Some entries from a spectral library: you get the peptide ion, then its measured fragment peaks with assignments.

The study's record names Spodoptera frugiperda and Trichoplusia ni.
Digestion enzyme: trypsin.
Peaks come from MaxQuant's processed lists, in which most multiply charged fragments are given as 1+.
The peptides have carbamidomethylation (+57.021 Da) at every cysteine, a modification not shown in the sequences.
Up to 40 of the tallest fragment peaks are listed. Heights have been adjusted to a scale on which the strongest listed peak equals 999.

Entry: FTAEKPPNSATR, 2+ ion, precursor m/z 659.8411
120.081 48 imm(F)
129.103 129
173.092 12 internal TA
175.119 23 y1
176.107 19
201.087 21 internal AE
221.128 48 a2
231.113 67 b2-H2O
240.134 88 internal EK-H2O
249.122 52 b2
258.111 12
258.146 16 internal EK
271.175 18
302.151 104 b3-H2O
320.165 16 b3
418.242 14
431.192 11 b4-H2O
435.747 18 y8²⁺
449.203 40 b4
535.785 15 y10²⁺
586.305 21 y11²⁺
630.963 13
645.333 60 y6
724.378 16 y7-H2O
725.348 36 y7-NH3
742.385 999 y7
870.482 132 y8
999.536 17 y9
1000.526 25
1070.562 86 y10
Probability: 99%